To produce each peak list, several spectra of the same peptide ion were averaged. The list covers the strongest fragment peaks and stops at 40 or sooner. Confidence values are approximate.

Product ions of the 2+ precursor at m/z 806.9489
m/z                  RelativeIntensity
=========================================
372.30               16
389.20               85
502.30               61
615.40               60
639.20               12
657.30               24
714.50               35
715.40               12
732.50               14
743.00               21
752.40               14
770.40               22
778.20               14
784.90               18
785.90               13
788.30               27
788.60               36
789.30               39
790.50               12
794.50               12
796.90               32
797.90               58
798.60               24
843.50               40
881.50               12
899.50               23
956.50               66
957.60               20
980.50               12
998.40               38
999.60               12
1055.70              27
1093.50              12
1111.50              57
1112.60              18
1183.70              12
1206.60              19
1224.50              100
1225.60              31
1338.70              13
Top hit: VADGSQVLEVLLNQK - 99%
Monoisotopic mass: 1611.8832 Da
Cleavages seen: 9 of 14
Residues whose order the peaks leave open: V1-S5, Q14-K15
Peak assignments: y3 +NQK (389.20), y4 +L (502.30), y5 +L (615.40), y6 +V (714.50), y7 +E (843.50), y8 +L (956.50), y9 +V (1055.70), y10 +Q (1183.70), b7 (657.30), b8 +L (770.40), b9 +E (899.50), b10 +V (998.40), b11 +L (1111.50), b12 +L (1224.50), b13 +N (1338.70), y3-NH3 (372.30), b7-H2O (639.20), b8-H2O (752.40), b9-H2O (881.50), b10-H2O (980.50), b11-H2O (1093.50), b12-H2O (1206.60), precursor-H2O^2 (797.90), y6+i (715.40), y8+i (957.60), b10+i (999.60), b11+i (1112.60), b12+i (1225.60)

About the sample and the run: Species: Rattus norvegicus. The peptide ions were fragmented by CID. Expect fragment mass errors of up to 0.5 m/z.